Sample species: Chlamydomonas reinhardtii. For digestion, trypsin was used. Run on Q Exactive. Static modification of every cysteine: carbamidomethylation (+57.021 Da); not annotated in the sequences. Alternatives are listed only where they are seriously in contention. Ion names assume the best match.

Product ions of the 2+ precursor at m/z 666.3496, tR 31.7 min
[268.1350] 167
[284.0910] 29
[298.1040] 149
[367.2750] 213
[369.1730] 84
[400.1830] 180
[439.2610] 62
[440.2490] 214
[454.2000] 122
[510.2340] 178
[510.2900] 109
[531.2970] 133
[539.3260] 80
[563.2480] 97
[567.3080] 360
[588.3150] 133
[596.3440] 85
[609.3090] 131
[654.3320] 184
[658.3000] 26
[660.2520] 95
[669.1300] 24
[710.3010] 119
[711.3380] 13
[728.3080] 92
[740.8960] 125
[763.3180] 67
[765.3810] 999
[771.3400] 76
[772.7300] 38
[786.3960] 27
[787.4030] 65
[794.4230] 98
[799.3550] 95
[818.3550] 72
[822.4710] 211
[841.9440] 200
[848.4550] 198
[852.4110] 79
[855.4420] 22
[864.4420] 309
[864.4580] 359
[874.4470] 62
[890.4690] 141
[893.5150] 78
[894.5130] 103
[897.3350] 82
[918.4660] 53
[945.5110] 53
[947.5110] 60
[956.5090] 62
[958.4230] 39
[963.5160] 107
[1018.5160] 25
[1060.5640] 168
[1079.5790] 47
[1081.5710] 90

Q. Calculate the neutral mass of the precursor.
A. From (m/z − 1.00728) × 2 we get 1330.685 Da.

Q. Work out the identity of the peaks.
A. 765.38 = y7; 864.46 = y8; 963.52 = y9; 1060.56 = y10; 369.17 = b4; 567.31 = b6; 945.51 = y9-H2O

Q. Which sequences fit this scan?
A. VGDPVVVGTEFGR, probability 99%

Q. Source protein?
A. Tr-type G domain-containing protein (CHLRE_08g376800v5, A0A2K3DHR8), residues 1795 to 1807.